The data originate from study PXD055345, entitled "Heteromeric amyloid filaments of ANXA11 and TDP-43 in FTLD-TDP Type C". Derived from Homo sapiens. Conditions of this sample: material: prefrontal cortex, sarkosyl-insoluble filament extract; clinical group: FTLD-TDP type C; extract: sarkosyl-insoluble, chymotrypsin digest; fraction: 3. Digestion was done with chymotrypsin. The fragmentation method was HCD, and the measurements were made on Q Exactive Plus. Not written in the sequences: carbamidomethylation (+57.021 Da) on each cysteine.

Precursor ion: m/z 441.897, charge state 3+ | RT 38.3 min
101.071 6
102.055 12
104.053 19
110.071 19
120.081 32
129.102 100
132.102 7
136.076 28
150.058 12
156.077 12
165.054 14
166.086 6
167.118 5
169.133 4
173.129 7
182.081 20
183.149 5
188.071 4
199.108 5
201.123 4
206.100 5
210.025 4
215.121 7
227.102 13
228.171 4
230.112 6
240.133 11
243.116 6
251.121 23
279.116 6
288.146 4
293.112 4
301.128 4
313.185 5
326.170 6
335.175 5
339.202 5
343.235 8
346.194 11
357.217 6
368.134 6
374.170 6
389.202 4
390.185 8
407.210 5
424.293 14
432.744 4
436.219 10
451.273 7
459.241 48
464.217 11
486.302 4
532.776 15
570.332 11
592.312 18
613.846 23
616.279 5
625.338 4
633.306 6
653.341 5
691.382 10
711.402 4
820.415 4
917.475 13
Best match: KMFPEVKEKGM
Confidence in the match: secure, 99%
Monoisotopic mass: 1322.6727 Da
Bonds covered: 8 of 10
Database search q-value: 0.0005
Observed mass: 1322.669 Da
Cleavage: one end was not made by the enzyme
Residues the ladder does not order: K1-M2, K9-G10
Fragment annotation: 150.058 y1, 335.175 y3, 464.217 y4, 592.312 y5, 691.382 y6, 346.194 y6 2+, 820.415 y7, 917.475 y8, 459.241 y8 2+, 532.776 y9 2+, 407.210 b3, 633.306 b5, 288.146 y5-NH3 2+, 243.116 b2-NH3, 389.202 b3-H2O, 390.185 b3-NH3, 616.279 b5-NH3, 436.219 prec-NH3 3+, 326.170 int(PEV), 374.170 int(FPE), 711.402 int(PEVKEK), 102.055 imm(E), 104.053 imm(M), 120.081 imm(F)